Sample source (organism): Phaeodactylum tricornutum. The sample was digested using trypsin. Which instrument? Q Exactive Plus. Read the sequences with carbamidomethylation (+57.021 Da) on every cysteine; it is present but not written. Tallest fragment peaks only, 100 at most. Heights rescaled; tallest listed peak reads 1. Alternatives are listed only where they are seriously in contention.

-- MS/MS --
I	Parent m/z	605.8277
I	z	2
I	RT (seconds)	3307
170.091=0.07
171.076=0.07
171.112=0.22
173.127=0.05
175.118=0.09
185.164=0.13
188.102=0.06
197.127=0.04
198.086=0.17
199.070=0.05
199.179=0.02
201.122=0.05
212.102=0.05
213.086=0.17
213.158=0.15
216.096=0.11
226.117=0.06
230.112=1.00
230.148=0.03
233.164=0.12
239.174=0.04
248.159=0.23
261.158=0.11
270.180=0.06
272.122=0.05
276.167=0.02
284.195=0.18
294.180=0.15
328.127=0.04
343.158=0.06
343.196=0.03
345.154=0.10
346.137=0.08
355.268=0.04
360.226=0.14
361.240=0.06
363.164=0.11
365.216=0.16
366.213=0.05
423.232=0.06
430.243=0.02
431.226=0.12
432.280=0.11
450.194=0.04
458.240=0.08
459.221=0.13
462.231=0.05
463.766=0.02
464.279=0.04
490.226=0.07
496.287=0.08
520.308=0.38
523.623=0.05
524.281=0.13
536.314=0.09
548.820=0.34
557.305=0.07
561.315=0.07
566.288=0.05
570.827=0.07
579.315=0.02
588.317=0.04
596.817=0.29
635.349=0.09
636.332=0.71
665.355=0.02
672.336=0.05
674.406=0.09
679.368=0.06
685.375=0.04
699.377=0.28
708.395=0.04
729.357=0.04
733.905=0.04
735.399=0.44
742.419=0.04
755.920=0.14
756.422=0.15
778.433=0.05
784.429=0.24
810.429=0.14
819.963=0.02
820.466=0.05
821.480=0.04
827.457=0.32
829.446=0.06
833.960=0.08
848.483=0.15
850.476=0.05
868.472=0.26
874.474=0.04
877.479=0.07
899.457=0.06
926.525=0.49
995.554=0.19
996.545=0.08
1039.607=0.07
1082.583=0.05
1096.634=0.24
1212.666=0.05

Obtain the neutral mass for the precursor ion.
Result 1209.641 Da; calc: (m/z − 1.00728) × 2.

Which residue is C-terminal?
Lysine, K.

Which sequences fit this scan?
  QSFLVN(deam)GVAFK [good, 95%]

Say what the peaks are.
188.102 [a2], 198.086 [b2-H2O], 199.070 [b2-NH3], 216.096 [b2], 261.158 [y5++], 272.122 [internal VN(deam)G], 276.167 [y2-H2O], 294.180 [y2], 343.158 [internal N(deam)GVA], 345.154 [b3-H2O], 346.137 [b3-NH3], 360.226 [internal FLV], 363.164 [b3], 365.216 [y3], 458.240 [b4-H2O], 459.221 [b4-NH3], 557.305 [b5-H2O], 596.817 [precursor-H2O++], 636.332 [y6], 672.336 [b6-H2O], 729.357 [b7-H2O], 735.399 [y7], 848.483 [y8], 899.457 [b9-H2O], 995.554 [y9], 1082.583 [y10]

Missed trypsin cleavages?
No.